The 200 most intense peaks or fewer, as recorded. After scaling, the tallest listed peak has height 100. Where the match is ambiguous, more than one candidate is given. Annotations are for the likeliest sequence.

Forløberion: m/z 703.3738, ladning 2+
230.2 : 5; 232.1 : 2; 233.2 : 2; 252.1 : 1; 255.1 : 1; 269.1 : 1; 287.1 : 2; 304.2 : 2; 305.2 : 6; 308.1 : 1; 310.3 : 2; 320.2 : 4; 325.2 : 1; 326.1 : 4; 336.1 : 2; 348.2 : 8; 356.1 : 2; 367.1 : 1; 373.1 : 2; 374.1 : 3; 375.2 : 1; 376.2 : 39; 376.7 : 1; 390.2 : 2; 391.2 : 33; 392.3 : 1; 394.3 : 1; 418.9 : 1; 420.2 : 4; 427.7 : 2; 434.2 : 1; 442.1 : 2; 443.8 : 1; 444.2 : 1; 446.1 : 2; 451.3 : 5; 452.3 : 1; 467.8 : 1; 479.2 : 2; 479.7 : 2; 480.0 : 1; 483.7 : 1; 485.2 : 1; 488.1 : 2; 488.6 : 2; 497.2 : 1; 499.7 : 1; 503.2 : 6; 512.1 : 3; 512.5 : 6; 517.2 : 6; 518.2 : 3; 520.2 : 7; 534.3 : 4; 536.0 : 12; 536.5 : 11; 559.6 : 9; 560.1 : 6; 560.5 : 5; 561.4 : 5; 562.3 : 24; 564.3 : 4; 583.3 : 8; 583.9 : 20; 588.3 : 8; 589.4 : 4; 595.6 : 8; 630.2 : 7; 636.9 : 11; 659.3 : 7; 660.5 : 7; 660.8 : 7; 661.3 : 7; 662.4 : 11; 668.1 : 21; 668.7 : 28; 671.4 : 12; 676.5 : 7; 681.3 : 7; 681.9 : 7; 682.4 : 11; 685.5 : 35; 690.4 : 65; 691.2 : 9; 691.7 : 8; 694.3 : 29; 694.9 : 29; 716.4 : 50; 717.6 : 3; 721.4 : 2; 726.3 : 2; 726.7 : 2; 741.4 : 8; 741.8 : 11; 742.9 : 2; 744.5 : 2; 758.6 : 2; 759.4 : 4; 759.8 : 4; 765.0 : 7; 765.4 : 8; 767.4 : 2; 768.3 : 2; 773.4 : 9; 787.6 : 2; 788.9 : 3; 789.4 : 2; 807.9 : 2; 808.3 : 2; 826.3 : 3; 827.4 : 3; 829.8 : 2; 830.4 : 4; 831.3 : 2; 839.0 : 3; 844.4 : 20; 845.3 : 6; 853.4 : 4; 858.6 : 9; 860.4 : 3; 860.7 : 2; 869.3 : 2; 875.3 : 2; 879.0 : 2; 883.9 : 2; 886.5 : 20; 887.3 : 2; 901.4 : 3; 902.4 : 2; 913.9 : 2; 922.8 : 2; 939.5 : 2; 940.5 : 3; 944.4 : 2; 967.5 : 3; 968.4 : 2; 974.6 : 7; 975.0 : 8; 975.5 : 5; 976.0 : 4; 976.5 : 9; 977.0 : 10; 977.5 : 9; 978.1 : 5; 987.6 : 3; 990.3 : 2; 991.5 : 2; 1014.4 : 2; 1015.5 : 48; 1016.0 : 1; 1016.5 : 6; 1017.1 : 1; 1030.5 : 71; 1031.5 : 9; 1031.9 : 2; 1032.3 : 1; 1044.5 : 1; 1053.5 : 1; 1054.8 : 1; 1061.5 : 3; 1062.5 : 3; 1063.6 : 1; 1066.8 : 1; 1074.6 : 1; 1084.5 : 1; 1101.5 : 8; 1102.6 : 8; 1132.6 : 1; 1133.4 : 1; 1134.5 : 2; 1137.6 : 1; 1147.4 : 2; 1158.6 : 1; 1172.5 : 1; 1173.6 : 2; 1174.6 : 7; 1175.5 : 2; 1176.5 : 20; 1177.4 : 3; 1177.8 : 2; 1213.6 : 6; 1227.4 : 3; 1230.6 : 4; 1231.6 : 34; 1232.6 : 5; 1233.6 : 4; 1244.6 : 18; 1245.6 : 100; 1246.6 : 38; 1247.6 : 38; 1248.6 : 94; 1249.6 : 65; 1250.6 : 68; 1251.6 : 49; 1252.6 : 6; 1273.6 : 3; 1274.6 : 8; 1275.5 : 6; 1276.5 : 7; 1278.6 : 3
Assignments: y3 = 391.2, y4 = 520.2, y6 = 716.4, y7 = 844.4, y8 = 1030.5, b1 = 376.2, b2 = 562.3, b3 = 690.4, b5 = 886.5, b6 = 1015.5, b7 = 1102.6, b8 = 1231.6, y4-NH3 = 503.2, b8-H2O = 1213.6, a1 = 348.2, a2 = 534.3, a3 = 662.4, a5 = 858.6, a6 = 987.6, prec-H2O²⁺ = 694.3, y3 13C = 392.3, b3 13C = 691.2, y7 13C = 845.3, b5 13C = 887.3, y8 13C = 1031.5, b8 13C = 1232.6
Match: [TMTpro]-AWQPVESER (confident)
Chemical formula: C56[13C]7H97N15[15N]2O19 | Monoisotopic mass: 1404.7322 Da | Explained intensity: 30% | Cleavages seen: 7 of 8 | Source protein: N-acetyltransferase domain-containing protein (KY5_5240c, A0A291QFC5) | Protein positions: 73-81 | Species: Streptomyces formicae

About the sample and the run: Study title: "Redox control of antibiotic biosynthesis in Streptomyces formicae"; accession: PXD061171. The sample is from Streptomyces formicae. Sample conditions: material: whole-cell biomass; medium: SFM agar; time: 5 days growth. The protease here was trypsin. Acquisition details: instrument Orbitrap Eclipse, fragmentation CID. Low-resolution MS/MS; allow 0.5 m/z on fragment masses.